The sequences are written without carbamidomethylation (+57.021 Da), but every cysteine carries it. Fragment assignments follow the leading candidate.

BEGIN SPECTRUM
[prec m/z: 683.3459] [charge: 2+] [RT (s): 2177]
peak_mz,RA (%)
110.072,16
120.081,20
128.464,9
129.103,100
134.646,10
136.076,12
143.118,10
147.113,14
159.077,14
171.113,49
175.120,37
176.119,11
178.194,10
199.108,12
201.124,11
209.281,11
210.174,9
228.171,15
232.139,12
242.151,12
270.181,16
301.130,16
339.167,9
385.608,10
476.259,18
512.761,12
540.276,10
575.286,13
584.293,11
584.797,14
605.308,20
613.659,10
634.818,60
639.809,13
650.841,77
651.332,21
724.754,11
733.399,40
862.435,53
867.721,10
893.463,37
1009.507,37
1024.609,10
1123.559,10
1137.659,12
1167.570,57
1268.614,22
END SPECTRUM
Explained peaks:
y1 +R 175.12
y2 +G 232.14
y4 +MI 476.26
y5 +E 605.31
y6 +K 733.40
y7 +E 862.44
y8 +F 1009.51
y10 +GT 1167.57
y10^2 584.29
y11 +T 1268.61
y11^2 634.82
b2 +PT 199.11
y10-H2O^2 575.29
b4-H2O 339.17
a2 171.11
internal-TG 159.08
imm F 120.08
y10^2 iso1 584.80
Best match: PTGTFEKEMIGR (confidence 0.99)
Mods: none
Elemental formula: C59H96N16O19S
Mass error: +1.0 ppm
Share of listed intensity explained: 49%
Cleavages seen: 9 of 11
Protein's organism: Homo sapiens
Precursor neutral mass: 1364.677 Da
Specificity: one end was not made by the enzyme

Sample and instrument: Sampled organism(s): Homo sapiens. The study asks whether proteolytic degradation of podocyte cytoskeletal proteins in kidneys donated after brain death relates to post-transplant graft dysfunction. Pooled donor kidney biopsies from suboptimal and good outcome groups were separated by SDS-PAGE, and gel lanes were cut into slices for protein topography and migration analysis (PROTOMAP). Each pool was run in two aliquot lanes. Experimental condition: run type: fraction series; material: kidney cortex biopsy, pooled; fraction: gel slice 17. Proteolysis: trypsin. Recorded on Q Exactive HF.